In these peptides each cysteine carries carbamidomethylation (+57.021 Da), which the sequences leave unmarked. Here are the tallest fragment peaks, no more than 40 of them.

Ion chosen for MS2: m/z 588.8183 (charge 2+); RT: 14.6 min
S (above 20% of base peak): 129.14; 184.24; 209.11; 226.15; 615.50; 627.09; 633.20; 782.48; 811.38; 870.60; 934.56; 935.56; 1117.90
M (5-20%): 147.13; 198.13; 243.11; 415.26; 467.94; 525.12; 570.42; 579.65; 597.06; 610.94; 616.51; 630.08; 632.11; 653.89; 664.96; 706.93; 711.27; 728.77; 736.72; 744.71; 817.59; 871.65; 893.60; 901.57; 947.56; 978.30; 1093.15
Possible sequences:
  NKPTSEIM[Oxidation]LK, good, 90%
Modifications: oxidation on M8
Molecular formula: C50H89N13O17S
Monoisotopic mass: 1175.6220 Da
Cleavages seen: 2 of 9
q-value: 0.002
Measured neutral mass: 1175.622 Da
Order not fixed by the main ion series: N1-K2, P3-L9
Annotation: 129.14 is y_1-H2O; 147.13 is y_1; 226.15 is b_2-NH3; 243.11 is b_2; 467.94 is y_8²⁺; 579.65 is p-H2O²⁺; 934.56 is y_8; 935.56 is y_8 13C

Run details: The specimen is from Buchnera aphidicola str. APS (Acyrthosiphon pisum). Sample details: strain: APS (symbiont of Acyrthosiphon pisum); material: Buchnera cells isolated from pea aphids; host: Acyrthosiphon pisum line LSR1, 4th instar. The proteins had been digested by trypsin. Measured on Orbitrap Fusion. Expect fragment mass errors of up to 0.5 m/z.